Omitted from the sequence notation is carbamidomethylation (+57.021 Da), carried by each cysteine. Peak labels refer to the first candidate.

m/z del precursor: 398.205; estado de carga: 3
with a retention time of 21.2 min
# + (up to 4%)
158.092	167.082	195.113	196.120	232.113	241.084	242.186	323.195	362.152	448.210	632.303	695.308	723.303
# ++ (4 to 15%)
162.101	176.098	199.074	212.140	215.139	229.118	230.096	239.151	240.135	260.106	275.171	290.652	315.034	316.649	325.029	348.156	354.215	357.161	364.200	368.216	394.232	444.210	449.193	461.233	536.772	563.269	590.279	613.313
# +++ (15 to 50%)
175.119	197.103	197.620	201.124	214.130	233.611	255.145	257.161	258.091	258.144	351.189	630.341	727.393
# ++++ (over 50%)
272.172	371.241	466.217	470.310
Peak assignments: y1-17 = 158.092 | y1 = 175.119 | b3(2+) = 176.098 | b2-18 = 196.120 | b2-17 = 197.103 | b2 = 214.130 | PC-28 internal = 230.096 | CV-28 internal = 232.113 | b4(2+) = 233.611 | y2-17 = 255.145 | PC internal = 258.091 | CV internal = 260.106 | y2 = 272.172 | a3 = 323.195 | b3 = 351.189 | y3-17 = 354.215 | PCV internal = 357.161 | b6(2+) = 362.152 | y6(2+) = 364.200 | y3 = 371.241 | b4-18 = 448.210 | b4-17 = 449.193 | b4 = 466.217 | y4 = 470.310 | b5 = 563.269 | y5-17 = 613.313 | y5 = 630.341 | a6 = 695.308 | b6 = 723.303 | y6 = 727.393
Assignment: GRHDPCVVPR (99%)
Modified residues: only the fixed ones; Chemical formula: C49H81N19O14S; Intensity explained: 72%; Bonds covered: 8 of 9; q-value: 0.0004; Order taken from the database: G1-R2

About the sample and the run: Proteins were digested with trypsin. MS used: Q Exactive.